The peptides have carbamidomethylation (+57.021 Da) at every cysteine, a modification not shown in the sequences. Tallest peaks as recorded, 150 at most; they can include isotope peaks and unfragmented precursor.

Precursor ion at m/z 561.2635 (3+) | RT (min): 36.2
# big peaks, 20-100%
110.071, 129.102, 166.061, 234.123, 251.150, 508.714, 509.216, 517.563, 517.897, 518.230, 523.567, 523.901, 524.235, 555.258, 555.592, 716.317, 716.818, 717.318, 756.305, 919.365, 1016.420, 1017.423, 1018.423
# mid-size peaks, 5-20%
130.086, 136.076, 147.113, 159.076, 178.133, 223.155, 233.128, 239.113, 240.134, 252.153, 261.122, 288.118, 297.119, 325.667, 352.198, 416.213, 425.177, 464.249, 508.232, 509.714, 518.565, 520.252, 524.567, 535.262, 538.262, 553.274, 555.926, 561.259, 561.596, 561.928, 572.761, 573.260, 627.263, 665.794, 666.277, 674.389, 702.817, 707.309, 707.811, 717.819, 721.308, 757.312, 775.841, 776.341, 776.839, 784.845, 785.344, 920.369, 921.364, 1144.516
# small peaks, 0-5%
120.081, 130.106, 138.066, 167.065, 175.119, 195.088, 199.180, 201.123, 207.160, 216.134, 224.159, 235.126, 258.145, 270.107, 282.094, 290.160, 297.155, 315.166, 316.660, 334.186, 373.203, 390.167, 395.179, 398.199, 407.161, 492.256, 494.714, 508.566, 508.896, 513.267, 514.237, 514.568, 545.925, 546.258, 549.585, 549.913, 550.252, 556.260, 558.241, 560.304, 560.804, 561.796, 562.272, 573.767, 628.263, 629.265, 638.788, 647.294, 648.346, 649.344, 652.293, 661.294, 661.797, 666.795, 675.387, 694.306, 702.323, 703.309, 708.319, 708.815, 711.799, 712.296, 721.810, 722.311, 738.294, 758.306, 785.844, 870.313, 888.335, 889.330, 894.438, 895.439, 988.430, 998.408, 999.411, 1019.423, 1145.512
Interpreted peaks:
mz,ion
627.263,y6
756.305,y7
919.365,y8
1016.420,y9
1144.516,y10
572.761,y10++
665.794,y12++
716.317,y13++
784.845,y14++
523.567,y14+++
251.150,b2
352.198,b3
538.262,b5
738.294,y7-H2O
998.408,y9-H2O
707.309,y13-H2O++
775.841,y14-H2O++
334.186,b3-H2O
520.252,b5-H2O
648.346,b6-H2O
373.203,b7-H2O++
223.155,a2
555.258,parent-H2O+++
561.259,parent+++
159.076,int(TG)
233.128,int(PY-CO)
239.113,int(HT)
261.122,int(PY)
270.107,int(TGE-H2O)
288.118,int(TGE)
416.213,int(TGEK)
425.177,int(HTGE)
110.071,imm H
136.076,imm Y
224.159,a2 isotope
252.153,b2 isotope
523.901,y14+++ isotope
524.235,y14+++ 2nd isotope
524.567,y14+++ 3rd isotope
555.592,parent-H2O+++ isotope
555.926,parent-H2O+++ 2nd isotope
556.260,parent-H2O+++ 3rd isotope
561.596,parent+++ isotope
561.928,parent+++ 2nd isotope
573.260,y10++ isotope
573.767,y10++ 2nd isotope
628.263,y6 isotope
629.265,y6 2nd isotope
649.344,b6-H2O isotope
707.811,y13-H2O++ isotope
708.319,y13-H2O++ 2nd isotope
708.815,y13-H2O++ 3rd isotope
716.818,y13++ isotope
717.318,y13++ 2nd isotope
717.819,y13++ 3rd isotope
757.312,y7 isotope
776.341,y14-H2O++ isotope
776.839,y14-H2O++ 2nd isotope
785.344,y14++ isotope
785.844,y14++ 2nd isotope
920.369,y8 isotope
921.364,y8 2nd isotope
999.411,y9-H2O isotope
1017.423,y9 isotope
1018.423,y9 2nd isotope
1019.423,y9 3rd isotope
1145.512,y10 isotope
Peptide candidates:
1. IHTGEKPYEN[Deamidated]PNPNA	0.60
2. IHTGEKPYENPNPN[Deamidated]A	0.20
3. IHTGEKPYENPN[Deamidated]PNA	0.20
Protein match: Zinc finger protein 627 (ZNF627, Q7L945)
Location: 440-454
Protein's organism: Homo sapiens
Measured neutral mass: 1680.769 Da

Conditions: Sample source (organism): Homo sapiens. Fragment ions were generated by HCD.